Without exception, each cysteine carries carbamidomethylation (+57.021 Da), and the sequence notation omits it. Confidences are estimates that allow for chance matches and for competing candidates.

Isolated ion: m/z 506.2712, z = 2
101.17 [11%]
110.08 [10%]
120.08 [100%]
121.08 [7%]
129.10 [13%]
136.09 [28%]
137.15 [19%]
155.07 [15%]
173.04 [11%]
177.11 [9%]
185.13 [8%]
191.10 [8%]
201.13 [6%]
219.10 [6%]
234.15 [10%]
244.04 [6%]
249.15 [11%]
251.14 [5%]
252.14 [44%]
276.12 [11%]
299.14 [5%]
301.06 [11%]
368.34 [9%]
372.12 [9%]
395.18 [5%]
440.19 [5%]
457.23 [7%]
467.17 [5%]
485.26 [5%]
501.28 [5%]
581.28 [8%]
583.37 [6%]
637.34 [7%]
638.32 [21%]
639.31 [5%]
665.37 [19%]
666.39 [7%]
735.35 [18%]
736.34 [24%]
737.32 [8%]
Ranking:
1) AGFAGDQIPK(+8.01) (99%)
Elemental formula: C39[13C]6H70N10[15N]2O14
Monoisotopic mass: 1010.5276 Da
Share of listed intensity explained: 51%
Backbone bonds with an ion: 5 of 9
Explained peaks:
mz,ion
120.08,Imm-F
252.14,y2
736.34,y7
665.37,y6
155.07,y1
129.10,b2
276.12,b3
101.17,a2
234.15,y2-H2O
737.32,y7 13C
666.39,y6 13C
501.28,b6-H2O

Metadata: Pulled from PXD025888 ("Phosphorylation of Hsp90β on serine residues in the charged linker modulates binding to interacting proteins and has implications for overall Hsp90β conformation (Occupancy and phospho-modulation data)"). The sample comes from Homo sapiens. MS instrument: Orbitrap Fusion. Fragment masses are of low resolution, good to about 0.5 m/z.